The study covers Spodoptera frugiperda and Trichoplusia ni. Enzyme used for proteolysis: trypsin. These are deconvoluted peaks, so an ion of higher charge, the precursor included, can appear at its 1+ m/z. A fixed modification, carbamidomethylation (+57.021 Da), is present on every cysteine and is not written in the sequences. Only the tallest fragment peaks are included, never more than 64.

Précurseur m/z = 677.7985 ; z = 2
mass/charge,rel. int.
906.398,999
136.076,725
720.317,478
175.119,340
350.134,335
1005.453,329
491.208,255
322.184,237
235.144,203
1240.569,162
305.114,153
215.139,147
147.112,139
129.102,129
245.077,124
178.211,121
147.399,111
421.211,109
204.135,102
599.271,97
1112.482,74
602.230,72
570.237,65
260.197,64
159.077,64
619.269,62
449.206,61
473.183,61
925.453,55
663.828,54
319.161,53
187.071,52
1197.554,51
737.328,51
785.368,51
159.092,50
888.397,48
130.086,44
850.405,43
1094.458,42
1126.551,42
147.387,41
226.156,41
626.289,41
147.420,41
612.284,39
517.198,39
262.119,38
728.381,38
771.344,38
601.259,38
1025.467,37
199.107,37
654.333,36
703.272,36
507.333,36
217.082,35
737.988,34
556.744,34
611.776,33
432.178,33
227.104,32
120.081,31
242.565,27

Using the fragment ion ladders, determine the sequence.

The 2+ precursor ion, m/z 677.7985, has neutral mass 1353.582 Da.

From a start of water plus a proton (19.018), the y ions read from the C-terminal end:
y1 147.112: +128.094 = K
y2 204.135: +57.023 = G
y3 319.161: +115.026 = D
y5 491.208: +172.047 = a gap that could be D + G
y6 619.269: +128.061 = Q
y7 720.317: +101.048 = T
y8 906.398: +186.081 = W
y9 1005.453: +99.055 = V
Remaining mass between the last y ion and MH+: 349.14 = a gap that could be W + Y

b ladder from the N-terminus, baseline proton = 1.007:
b 187.071: +186.064 = a gap that could be W, or A + D, or E + G
b 350.134: +163.063 = Y
b 449.206: +99.072 = V

These singly charged ions give only part of the sequence: [gap 186.064]YVWTQ[gap 172.047]DGK.

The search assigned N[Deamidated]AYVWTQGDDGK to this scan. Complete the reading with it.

N[Deamidated]A weighs 186.064, for the gap of 186.064.
GD weighs 172.048, for the gap of 172.047.
The whole peptide comes to 1353.584 Da, against 1353.582 measured.

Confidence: 98%
Peak labels:
| m/z | ion |
|---|---|
| 147.11 | y1 |
| 204.14 | y2 |
| 319.16 | y3 |
| 491.21 | y5 |
| 619.27 | y6 |
| 720.32 | y7 |
| 906.40 | y8 |
| 1005.45 | y9 |
| 187.07 | b2 |
| 350.13 | b3 |
| 449.21 | b4 |
| 129.10 | y1-H2O |
| 130.09 | y1-NH3 |
| 601.26 | y6-H2O |
| 888.40 | y8-H2O |
| 611.78 | y11-NH3++ |
| 432.18 | b4-NH3 |
| 159.08 | a2 |
| 421.21 | a4 |
| 136.08 | immonium Y |
| 159.09 | immonium W |